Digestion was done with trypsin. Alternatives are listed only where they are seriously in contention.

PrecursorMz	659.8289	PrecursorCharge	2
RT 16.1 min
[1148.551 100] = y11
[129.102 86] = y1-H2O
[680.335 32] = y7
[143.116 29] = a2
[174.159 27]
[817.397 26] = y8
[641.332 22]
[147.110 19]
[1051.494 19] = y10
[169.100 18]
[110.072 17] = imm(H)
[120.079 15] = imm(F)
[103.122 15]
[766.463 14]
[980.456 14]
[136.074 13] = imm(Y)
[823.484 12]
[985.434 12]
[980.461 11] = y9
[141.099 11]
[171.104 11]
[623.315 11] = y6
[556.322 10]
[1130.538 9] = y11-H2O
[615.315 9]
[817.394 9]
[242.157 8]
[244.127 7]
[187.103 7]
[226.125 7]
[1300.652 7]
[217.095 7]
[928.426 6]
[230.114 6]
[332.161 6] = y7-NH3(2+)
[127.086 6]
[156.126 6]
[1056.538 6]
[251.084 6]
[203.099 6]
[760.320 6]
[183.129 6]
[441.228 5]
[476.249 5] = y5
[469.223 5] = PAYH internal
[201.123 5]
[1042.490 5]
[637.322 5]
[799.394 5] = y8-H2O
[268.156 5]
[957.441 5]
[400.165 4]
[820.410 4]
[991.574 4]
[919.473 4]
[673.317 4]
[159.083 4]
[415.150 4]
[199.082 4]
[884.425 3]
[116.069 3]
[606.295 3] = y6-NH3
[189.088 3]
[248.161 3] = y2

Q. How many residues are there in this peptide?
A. It contains 13 residues.

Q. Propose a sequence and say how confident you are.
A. GIPAYHGFGGNTK - 99%